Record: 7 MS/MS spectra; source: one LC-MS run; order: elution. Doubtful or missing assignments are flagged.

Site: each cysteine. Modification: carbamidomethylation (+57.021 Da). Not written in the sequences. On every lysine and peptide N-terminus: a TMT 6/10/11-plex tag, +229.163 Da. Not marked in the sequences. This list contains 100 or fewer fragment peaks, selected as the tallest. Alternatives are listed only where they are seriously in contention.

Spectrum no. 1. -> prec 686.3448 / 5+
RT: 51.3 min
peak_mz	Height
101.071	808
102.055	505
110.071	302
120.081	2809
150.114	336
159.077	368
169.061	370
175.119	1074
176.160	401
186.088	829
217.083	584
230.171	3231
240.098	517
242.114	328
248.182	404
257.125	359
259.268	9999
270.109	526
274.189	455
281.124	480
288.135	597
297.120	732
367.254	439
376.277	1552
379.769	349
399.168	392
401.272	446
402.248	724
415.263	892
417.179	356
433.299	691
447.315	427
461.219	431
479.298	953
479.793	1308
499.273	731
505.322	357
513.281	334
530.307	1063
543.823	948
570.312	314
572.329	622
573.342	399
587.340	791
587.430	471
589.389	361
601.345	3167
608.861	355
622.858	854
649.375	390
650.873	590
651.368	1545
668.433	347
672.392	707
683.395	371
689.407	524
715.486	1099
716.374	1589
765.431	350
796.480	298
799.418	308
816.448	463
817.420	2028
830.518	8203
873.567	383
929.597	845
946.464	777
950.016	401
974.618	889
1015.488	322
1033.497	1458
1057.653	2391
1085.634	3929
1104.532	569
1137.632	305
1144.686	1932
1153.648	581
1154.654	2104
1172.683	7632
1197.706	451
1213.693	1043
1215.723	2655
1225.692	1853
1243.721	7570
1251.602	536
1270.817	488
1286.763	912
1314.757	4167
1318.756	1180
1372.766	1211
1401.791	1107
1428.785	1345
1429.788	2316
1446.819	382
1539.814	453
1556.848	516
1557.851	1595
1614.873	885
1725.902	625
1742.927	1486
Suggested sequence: KQN[Deamidated]QQSAGQQGQFGTEFASETDAQQVR, probability 90%
Fragment assignments: 175.119 y1; 274.189 y2; 402.248 y3; 530.307 y4; 601.345 y5; 716.374 y6; 817.420 y7; 946.464 y8; 1033.497 y9; 1104.532 y10; 1251.602 y11; 587.430 b1; 715.486 b2; 830.518 b3; 479.793 b4^2; 543.823 b5^2; 587.340 b6^2; 622.858 b7^2; 651.368 b8^2; 1429.788 b9; 1557.851 b10; 1614.873 b11; 1742.927 b12; 513.281 y4-NH3; 799.418 y7-H2O; 1015.488 y9-H2O; 1725.902 b12-NH3; 1401.791 a9; 257.125 int(AGQ); 461.219 int(QGQF); 101.071 imm(Q); 102.055 imm(E); 120.081 imm(F); 230.171 tag ion

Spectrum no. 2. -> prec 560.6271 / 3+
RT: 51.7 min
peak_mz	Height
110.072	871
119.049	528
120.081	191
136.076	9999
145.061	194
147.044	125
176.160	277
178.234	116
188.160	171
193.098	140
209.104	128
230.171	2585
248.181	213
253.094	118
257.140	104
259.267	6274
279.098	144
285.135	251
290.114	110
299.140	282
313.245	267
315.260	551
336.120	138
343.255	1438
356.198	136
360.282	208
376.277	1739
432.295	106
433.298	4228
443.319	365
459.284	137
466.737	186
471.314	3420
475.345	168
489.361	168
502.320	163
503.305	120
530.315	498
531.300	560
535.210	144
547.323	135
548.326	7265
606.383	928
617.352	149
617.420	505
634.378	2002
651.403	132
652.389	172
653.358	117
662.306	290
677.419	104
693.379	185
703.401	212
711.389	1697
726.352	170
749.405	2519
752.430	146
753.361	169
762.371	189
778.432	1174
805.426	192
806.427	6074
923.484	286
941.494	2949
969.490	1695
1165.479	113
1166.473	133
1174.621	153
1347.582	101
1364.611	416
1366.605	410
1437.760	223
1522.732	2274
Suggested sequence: LQYN[Deamidated]GYYN[Deamidated]GK, probability 99%
Fragment assignments: 376.277 y1; 433.298 y2; 548.326 y3; 711.389 y4; 356.198 y4^2; 343.255 b1; 471.314 b2; 634.378 b3; 749.405 b4; 806.427 b5; 969.490 b6; 530.315 y3-H2O; 531.300 y3-NH3; 693.379 y4-H2O; 617.352 b3-NH3; 315.260 a1; 443.319 a2; 606.383 a3; 778.432 a5; 941.494 a6; 279.098 int(YN[Deamidated]); 336.120 int(YN[Deamidated]G); 136.076 imm(Y); 230.171 tag ion

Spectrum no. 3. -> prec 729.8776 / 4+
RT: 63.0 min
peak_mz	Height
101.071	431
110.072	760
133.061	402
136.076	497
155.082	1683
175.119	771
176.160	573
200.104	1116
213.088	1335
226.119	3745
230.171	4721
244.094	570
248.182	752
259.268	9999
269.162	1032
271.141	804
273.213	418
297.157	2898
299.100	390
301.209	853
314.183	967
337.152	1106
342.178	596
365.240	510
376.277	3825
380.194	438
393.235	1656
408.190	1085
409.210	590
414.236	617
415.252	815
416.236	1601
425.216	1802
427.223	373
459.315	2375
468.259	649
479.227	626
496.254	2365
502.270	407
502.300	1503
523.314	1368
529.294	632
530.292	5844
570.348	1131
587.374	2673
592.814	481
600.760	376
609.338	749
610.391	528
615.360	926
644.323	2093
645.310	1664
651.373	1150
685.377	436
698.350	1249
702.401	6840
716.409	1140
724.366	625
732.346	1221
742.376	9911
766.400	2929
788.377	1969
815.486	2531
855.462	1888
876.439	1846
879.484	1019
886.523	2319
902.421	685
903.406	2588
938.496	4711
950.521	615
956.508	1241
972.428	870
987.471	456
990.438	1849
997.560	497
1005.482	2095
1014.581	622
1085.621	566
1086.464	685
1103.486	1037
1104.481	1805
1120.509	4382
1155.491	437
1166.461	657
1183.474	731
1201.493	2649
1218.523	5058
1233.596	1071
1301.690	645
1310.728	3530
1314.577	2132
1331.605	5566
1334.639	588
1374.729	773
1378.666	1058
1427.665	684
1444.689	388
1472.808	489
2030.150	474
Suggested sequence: ANNN[Deamidated]SGNSNNLLVPGAAQAIDQM[Oxidation]K, probability 75% or AN[Deamidated]NNSGNSNNLLVPGAAQAIDQM[Oxidation]K, probability 10% or ANN[Deamidated]NSGNSNNLLVPGAAQAIDQM[Oxidation]K, probability 5%
The site of the modification is ambiguous.
Fragment assignments (top candidate): 376.277 y1; 523.314 y2; 651.373 y3; 766.400 y4; 879.484 y5; 950.521 y6; 1374.729 y11; 301.209 b1; 415.252 b2; 529.294 b3; 644.323 b4; 788.377 b6; 902.421 b7; 1103.486 b9; 459.315 y2-CH4SO; 587.374 y3-CH4SO; 702.401 y4-CH4SO; 815.486 y5-CH4SO; 886.523 y6-CH4SO; 1014.581 y7-CH4SO; 1085.621 y8-CH4SO; 1310.728 y11-CH4SO; 972.428 b8-NH3; 1086.464 b9-NH3; 273.213 a1; 101.071 imm(Q); 230.171 tag ion

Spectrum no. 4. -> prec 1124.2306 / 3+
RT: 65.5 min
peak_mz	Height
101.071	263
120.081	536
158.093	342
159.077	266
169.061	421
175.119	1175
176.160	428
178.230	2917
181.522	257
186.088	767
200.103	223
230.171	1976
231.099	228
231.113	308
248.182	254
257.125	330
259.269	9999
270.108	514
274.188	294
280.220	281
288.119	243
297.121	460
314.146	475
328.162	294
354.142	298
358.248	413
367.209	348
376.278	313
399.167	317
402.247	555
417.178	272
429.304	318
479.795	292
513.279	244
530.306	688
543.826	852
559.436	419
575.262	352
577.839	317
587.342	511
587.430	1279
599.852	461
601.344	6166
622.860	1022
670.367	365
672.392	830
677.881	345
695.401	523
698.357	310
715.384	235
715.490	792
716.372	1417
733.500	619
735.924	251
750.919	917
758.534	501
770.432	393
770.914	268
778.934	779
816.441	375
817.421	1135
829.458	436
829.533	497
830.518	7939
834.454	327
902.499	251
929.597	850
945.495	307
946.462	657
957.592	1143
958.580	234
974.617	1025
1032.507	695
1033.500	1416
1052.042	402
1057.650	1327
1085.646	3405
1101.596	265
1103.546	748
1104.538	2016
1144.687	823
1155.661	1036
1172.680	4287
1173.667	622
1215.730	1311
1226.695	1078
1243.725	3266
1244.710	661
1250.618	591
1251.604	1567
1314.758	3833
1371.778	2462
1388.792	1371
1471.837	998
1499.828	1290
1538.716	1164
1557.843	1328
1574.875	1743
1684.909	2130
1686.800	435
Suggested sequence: KQN[Deamidated]QQSAAGQGQFGTEFASETN[Deamidated]AQQVR, probability 55% or KQNQQSAAGQGQFGTEFASETN[Deamidated]AQQVR picked at isotope +1, probability 30% or KQNQ[Deamidated]QSAAGQGQFGTEFASETN[Deamidated]AQQVR, probability 5%
Fragment assignments (top candidate): 175.119 y1; 274.188 y2; 402.247 y3; 530.306 y4; 601.344 y5; 716.372 y6; 817.421 y7; 946.462 y8; 1033.500 y9; 1104.538 y10; 1251.604 y11; 1538.716 y14; 587.430 b1; 715.490 b2; 358.248 b2^2; 830.518 b3; 958.580 b4; 479.795 b4^2; 543.826 b5^2; 1173.667 b6; 587.342 b6^2; 1244.710 b7; 622.860 b7^2; 750.919 b10^2; 1557.843 b11; 945.495 b14^2; 158.093 y1-NH3; 513.279 y4-NH3; 1155.661 b6-H2O; 1226.695 b7-H2O; 677.881 b9-H2O^2; 770.432 b11-H2O^2; 770.914 b11-NH3^2; 834.454 b12-H2O^2; 1052.042 b16-NH3^2; 559.436 a1; 200.103 int(AAG); 257.125 int(AGQ); 270.108 int(GTE-H2O); 288.119 int(GTE); 314.146 int(QGQ); 328.162 int(AQQ); 101.071 imm(Q); 120.081 imm(F); 230.171 tag ion

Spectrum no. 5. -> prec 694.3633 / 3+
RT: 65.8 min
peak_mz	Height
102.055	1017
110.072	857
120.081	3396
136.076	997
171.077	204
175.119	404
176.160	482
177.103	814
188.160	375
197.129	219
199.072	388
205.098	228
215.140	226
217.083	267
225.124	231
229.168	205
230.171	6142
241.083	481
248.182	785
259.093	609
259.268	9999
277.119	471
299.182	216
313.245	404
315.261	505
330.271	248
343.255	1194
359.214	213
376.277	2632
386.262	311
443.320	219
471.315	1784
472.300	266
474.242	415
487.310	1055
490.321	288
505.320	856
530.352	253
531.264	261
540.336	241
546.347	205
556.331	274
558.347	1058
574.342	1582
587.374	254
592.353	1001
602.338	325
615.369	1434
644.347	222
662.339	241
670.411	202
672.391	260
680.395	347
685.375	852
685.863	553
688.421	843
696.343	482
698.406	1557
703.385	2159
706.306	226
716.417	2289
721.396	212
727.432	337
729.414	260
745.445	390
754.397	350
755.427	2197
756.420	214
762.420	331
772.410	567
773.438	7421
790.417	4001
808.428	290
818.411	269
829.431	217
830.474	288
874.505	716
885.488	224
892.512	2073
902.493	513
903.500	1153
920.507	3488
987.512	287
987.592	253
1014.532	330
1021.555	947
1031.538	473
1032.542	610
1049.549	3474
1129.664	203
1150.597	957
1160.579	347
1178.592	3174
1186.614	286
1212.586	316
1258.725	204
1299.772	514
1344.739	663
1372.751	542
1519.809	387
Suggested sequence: unassigned

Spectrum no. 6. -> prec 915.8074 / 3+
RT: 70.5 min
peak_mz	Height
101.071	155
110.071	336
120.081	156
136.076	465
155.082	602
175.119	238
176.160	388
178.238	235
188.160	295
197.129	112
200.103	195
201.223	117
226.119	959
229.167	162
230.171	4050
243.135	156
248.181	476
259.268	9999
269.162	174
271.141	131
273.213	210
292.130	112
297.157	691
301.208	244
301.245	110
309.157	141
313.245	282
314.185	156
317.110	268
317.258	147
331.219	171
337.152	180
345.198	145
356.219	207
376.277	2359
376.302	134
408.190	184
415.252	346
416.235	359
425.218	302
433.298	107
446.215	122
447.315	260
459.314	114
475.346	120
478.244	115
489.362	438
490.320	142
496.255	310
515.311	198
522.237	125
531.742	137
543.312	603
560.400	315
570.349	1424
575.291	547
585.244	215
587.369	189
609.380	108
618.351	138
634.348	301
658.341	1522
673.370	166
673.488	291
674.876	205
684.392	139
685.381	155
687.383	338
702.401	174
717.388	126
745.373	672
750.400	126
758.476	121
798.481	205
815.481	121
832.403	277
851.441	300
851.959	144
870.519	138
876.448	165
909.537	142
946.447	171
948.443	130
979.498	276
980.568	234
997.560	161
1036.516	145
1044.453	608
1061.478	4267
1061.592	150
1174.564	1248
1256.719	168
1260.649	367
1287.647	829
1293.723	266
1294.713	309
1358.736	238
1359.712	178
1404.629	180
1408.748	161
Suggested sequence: ANQN[Deamidated]SSNDLLVPGAAQAIDQMK picked at isotope +1, probability 40% or ANQN[Deamidated]SSNDLLVPGAAQ[Deamidated]AIDQMK, probability 40% or ANQN[Deamidated]SSNDLLVPGAAQAIDQ[Deamidated]MK, probability 5%
Fragment assignments (top candidate): 376.277 y1; 750.400 y4; 1358.736 y11; 301.208 b1; 415.252 b2; 543.312 b3; 658.341 b4; 745.373 b5; 832.403 b6; 946.447 b7; 1061.478 b8; 1174.564 b9; 1287.647 b10; 618.351 y3-NH3; 1044.453 b8-NH3; 273.213 a1; 515.311 a3; 200.103 int(GAA); 226.119 int(PGA); 271.141 int(AAQ); 297.157 int(PGAA); 317.110 int(SND); 425.218 int(PGAAQ); 496.255 int(PGAAQA); 101.071 imm(Q); 230.171 tag ion

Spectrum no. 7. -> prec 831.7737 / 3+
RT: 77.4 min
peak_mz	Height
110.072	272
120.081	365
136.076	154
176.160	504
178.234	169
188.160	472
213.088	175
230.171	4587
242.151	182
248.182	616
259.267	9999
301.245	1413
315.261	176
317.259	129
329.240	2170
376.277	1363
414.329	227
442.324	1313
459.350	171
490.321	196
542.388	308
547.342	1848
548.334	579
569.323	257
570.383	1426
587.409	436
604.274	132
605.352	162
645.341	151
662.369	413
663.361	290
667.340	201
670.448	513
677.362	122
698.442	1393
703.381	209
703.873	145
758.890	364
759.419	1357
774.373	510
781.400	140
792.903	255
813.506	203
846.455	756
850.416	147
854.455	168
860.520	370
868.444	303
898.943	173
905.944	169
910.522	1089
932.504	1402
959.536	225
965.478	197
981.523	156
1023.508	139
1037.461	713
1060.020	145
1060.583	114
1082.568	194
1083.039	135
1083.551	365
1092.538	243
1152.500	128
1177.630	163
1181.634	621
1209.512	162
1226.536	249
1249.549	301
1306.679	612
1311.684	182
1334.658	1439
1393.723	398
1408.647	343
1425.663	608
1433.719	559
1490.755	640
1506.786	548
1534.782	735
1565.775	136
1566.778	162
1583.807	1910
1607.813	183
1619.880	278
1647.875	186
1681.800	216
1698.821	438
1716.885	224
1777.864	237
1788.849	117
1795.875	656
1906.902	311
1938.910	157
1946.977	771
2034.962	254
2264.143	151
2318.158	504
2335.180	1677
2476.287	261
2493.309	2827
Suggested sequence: VLQQPNCLEVTISPNGNK with an aluminium ion in place of three protons (+23.958 Da) (unlocalised), probability 90%
Fragment assignments: 376.277 y1; 490.321 y2; 547.342 y3; 1311.684 y10; 792.903 y12^2; 1698.821 y13; 1795.875 y14; 1083.039 y17^2; 329.240 b1; 442.324 b2; 570.383 b3; 698.442 b4; 1946.977 b15; 703.873 y11-H2O^2; 1566.778 y12-H2O; 1681.800 y13-NH3; 1777.864 y14-H2O; 1906.902 y15-NH3; 2034.962 y16-NH3; 301.245 a1; 414.329 a2; 542.388 a3; 670.448 a4; 2493.309 prec; 230.171 tag ion

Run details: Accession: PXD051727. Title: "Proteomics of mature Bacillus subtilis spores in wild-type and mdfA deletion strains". Sample source (organism): Bacillus subtilis PY79. Sample conditions: strain: PY79; material: mature spores; extract: high pH reversed-phase peptide fraction; fraction: 3. Digestion: trypsin. Data acquired on Orbitrap Fusion.